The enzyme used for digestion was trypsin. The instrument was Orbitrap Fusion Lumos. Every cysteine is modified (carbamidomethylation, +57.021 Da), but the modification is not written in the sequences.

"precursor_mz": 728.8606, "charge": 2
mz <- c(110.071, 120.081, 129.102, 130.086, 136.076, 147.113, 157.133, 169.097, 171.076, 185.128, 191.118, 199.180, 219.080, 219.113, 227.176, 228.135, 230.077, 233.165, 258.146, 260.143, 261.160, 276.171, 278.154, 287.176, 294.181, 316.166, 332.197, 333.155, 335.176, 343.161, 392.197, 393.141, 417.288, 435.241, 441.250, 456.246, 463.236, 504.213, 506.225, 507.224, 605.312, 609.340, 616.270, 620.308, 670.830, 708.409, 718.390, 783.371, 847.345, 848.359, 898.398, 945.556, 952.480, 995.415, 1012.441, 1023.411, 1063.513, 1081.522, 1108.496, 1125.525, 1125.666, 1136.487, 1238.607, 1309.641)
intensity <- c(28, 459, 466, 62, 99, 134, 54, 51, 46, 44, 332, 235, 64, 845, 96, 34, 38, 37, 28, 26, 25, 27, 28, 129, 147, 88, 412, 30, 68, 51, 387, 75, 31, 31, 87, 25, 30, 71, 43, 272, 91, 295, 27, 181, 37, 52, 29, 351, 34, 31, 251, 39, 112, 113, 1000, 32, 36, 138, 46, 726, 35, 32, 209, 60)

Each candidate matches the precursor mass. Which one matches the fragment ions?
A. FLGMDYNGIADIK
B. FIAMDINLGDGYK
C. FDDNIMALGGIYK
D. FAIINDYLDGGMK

D = FAIINDYLDGGMK.

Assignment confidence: near certain, 99%
Interpreted peaks:
- 120.081: immonium F
- 129.102: y1-18
- 130.086: y1-17
- 136.076: immonium Y
- 147.113: y1
- 157.133: internal AI-28
- 185.128: internal AI
- 191.118: a2
- 199.180: internal II-28
- 219.113: b2
- 227.176: internal II
- 228.135: internal IN
- 230.077: internal ND
- 260.143: y2-18
- 278.154: y2
- 332.197: b3
- 335.176: y3
- 343.161: internal IND
- 392.197: y4
- 393.141: internal NDY
- 456.246: internal IIND
- 506.225: internal INDY
- 507.224: y5
- 620.308: y6
- 783.371: y7
- 898.398: y8
- 995.415: y9-17
- 1012.441: y9
- 1108.496: y10-17
- 1125.525: y10
- 1238.607: y11
- 1309.641: y12